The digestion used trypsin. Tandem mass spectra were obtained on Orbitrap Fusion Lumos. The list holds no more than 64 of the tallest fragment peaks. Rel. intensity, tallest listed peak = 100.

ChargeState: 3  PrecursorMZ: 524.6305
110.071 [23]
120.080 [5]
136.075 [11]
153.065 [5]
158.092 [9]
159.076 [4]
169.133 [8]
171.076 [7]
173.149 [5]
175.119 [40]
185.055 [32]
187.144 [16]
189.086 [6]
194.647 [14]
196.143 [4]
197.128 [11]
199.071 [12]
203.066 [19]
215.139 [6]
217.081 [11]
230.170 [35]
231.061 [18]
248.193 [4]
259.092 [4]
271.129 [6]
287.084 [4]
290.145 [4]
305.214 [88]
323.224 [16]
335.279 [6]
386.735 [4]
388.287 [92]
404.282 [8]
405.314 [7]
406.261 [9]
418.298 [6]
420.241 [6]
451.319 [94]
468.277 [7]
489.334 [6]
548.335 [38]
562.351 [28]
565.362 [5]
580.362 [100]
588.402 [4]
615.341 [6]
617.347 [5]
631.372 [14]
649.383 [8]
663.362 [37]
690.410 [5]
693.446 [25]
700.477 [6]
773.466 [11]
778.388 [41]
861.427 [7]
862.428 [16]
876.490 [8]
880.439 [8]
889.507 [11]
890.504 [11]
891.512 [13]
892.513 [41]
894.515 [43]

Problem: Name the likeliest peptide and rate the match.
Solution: DDK(tmtpro)DTIEK(tmtpro)
Assignment confidence: 99%

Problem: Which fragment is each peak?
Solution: 451.32 (y(1)) | 580.36 (y(2)) | 693.45 (y(3)) | 231.06 (b(2)) | 663.36 (b(3)) | 778.39 (b(4)) | 562.35 (y(2)-H2O) | 891.51 (y(5)-H2O) | 861.43 (b(5)-H2O) | 203.07 (a(2)) | 631.37 (internal K(tmtpro)DT-H2O) | 649.38 (internal K(tmtpro)DT) | 305.21 (tag ion)

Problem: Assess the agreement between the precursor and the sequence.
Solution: Computed m/z 524.6306, giving -0.2 ppm error.

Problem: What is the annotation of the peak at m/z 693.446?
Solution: At m/z 693.446 the ion is y(3), which denotes the last 3 residues (IEK), charge 1+.